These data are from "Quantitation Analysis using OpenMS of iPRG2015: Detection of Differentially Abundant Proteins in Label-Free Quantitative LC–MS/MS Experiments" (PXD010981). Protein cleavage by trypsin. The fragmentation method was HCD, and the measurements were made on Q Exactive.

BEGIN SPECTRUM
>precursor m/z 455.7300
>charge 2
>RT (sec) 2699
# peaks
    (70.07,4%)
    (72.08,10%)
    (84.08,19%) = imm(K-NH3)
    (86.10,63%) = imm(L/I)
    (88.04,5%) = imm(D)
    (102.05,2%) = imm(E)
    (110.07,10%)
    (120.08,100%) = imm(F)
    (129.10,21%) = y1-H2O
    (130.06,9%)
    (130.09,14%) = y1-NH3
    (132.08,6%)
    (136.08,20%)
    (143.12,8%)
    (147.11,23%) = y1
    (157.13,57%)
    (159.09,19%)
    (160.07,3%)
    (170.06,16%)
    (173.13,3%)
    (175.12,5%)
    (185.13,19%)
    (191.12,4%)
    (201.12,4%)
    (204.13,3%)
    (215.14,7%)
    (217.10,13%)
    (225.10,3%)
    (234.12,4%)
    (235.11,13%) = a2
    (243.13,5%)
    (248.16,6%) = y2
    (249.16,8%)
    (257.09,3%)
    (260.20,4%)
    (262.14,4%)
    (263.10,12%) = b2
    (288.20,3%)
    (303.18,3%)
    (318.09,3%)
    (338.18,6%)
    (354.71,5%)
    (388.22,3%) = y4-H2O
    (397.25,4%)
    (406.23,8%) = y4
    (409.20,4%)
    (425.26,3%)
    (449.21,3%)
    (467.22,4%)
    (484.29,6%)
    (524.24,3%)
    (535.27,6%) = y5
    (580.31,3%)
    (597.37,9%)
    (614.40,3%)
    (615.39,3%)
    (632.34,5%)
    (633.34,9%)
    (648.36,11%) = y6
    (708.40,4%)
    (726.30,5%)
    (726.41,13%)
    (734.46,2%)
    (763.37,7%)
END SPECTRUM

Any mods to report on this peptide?
No, there is none to report.

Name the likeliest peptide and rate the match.
* FDLEGTTK (firm, 99%)

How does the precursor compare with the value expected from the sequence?
That is an error of +1.2 ppm, since the calculated m/z is 455.7295.

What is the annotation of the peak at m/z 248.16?
m/z 248.16 is due to y2, that is, the last 2 residues (TK), charge 1+.

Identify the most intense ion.
Assignment for m/z 120.08: imm(F), i.e. the immonium ion of phenylalanine.

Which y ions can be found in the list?
y1, y2, y4, y5 and y6.